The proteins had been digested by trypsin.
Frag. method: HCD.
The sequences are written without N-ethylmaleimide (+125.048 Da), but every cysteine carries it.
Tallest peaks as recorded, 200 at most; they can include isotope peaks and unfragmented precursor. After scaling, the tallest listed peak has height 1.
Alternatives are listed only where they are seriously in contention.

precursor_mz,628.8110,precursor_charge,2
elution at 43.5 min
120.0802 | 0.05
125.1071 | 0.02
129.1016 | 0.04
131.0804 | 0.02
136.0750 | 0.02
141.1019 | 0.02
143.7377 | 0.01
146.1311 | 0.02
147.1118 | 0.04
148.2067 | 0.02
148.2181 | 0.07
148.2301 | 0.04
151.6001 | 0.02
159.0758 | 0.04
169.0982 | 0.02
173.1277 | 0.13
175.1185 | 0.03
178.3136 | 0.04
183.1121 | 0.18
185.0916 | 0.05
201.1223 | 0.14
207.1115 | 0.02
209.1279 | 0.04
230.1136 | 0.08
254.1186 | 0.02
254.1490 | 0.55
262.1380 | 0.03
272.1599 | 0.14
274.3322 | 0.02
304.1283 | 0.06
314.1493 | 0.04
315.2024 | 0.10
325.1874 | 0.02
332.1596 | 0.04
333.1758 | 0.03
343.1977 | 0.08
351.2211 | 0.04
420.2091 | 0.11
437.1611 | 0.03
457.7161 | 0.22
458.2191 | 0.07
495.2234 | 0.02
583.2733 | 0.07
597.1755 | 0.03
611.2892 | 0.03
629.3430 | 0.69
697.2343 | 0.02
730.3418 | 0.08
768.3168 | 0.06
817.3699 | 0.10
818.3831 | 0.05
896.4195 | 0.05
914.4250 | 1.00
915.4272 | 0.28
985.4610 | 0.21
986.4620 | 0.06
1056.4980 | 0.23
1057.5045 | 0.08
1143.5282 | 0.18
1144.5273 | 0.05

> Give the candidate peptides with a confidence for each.
  LSAAPSFYSADK 99%

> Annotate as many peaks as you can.
  914.43 y8
  254.15 b3-H2O
  915.43 y8 iso1
  1056.50 y10
  457.72 y8++
  985.46 y9
  183.11 b2-H2O
  1143.53 y11
  201.12 b2
  272.16 b3
  173.13 a2
  420.21 y4
  817.37 y7
  315.20 a4
  230.11 internal SAA
  1057.50 y10 iso1
  343.20 b4
  730.34 y6
  583.27 y5
  458.22 y8++ iso1
  986.46 y9 iso1
  185.09 internal PS
  896.42 y8-H2O
  1144.53 y11 iso1
  120.08 immonium F
  314.15 internal PSF-H2O
  147.11 y1
  332.16 internal PSF
  129.10 y1-H2O
  159.08 internal SA
  262.14 y2
  333.18 y3
  495.22 internal PSFY
  325.19 b4-H2O
  141.10 internal AP-CO
  136.08 immonium Y
  131.08 internal SA-CO
  169.10 internal AP

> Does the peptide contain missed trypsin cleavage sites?
Count: 0.

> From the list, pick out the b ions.
b2, b3 and b4.

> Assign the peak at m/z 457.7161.
Peak at m/z 457.7161, assigned y8++: the last 8 residues (PSFYSADK), charge 2+.

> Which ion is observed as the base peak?
Ion y8 is the peak at m/z 914.4250: the last 8 residues (PSFYSADK), charge 1+.